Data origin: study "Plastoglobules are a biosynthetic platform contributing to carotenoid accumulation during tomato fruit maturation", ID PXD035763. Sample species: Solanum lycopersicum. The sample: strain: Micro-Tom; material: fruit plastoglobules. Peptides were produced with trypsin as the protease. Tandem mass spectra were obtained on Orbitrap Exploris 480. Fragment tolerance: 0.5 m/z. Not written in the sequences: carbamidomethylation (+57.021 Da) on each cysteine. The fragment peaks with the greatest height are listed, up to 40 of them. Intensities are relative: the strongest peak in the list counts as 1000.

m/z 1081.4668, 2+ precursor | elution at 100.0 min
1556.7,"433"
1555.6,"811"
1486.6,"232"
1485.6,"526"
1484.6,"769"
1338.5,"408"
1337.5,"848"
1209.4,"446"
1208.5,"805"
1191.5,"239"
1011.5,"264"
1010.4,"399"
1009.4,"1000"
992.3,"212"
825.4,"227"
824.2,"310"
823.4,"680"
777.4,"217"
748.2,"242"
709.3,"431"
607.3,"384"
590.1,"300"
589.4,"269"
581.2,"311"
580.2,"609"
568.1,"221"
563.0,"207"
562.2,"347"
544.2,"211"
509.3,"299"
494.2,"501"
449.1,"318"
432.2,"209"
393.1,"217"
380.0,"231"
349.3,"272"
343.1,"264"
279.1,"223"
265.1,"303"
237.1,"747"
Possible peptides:
  TYDNIAFEQAWNEACSSR | 99%
Modified residues: only the fixed ones
Molecular formula: C92H132N26O33S
Matched intensity: 82%
Cleavages seen: 13 of 17
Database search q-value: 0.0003
Protein match: Polygalacturonase-2 (PG2, P05117)
Protein positions: 89-106
Species: Solanum lycopersicum
Observed mass: 2160.919 Da
Residues whose order the peaks leave open: T1-Y2, Q9-A10, S16-R18
Interpreted peaks: a_2 = 237.1, b_2 = 265.1, y_3 = 349.3, b_3 = 380.0, b_4 = 494.2, y_4 = 509.3, y_5-H2O = 562.2, y_5 = 580.2, y_5 isotope = 581.2, b_5-H2O = 589.4, b_5-NH3 = 590.1, b_5 = 607.3, y_6 = 709.3, y_7 = 823.4, y_7 isotope = 824.2, b_7 = 825.4, y_8-NH3 = 992.3, y_8 = 1009.4, y_8 isotope = 1010.4, y_10-NH3 = 1191.5, y_10 = 1208.5, y_10 isotope = 1209.4, y_11 = 1337.5, y_11 isotope = 1338.5, y_12 = 1484.6, y_12 isotope = 1485.6, y_13 = 1555.6, y_13 isotope = 1556.7